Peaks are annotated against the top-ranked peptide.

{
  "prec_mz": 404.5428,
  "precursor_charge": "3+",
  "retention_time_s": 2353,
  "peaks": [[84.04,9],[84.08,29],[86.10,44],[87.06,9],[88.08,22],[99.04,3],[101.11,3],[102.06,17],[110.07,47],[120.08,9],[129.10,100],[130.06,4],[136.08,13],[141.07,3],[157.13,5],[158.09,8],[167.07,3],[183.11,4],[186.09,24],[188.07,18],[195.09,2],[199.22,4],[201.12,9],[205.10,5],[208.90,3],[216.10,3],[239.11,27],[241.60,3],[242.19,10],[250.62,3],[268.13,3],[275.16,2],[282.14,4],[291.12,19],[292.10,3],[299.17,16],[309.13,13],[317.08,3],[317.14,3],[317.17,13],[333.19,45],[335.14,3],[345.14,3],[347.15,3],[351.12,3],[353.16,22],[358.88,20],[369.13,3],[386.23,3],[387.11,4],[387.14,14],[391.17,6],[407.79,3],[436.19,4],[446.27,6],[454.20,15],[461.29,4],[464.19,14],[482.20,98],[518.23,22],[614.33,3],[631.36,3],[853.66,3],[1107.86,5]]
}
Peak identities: 205.10: y1 +W | 333.19: y2 +K | 446.27: y3 +I | 631.36: y5 +NA | 239.11: b2 +HT | 353.16: b3 +N | 482.20: b4 +E | 241.60: b4^2 | 614.33: y5-NH3 | 335.14: b3-H2O | 464.19: b4-H2O | 454.20: a4 | 299.17: int(NAI) | 84.04: imm E-H2O | 84.08: imm K-NH3 | 86.10: imm L/I | 87.06: imm N | 101.11: imm K | 102.06: imm E | 110.07: imm H
Candidate peptides:
1. HTNEVNAIKW	0.99
Modifications: none | Calculated mass: 1210.6095 Da | Error: -2.4 ppm | Matched intensity: 50% | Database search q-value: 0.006 | Precursor neutral mass: 1210.607 Da

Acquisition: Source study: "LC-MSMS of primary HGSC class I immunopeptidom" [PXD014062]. The sample was obtained from Homo sapiens. Recorded for this sample: material: ovarian tumor tissue; clinical group: high-grade serous ovarian carcinoma; extract: MHC class I immunoprecipitated peptides (W6/32). A protease was not used on the sample before the peptides were measured. Note that the instrument was Q Exactive HF.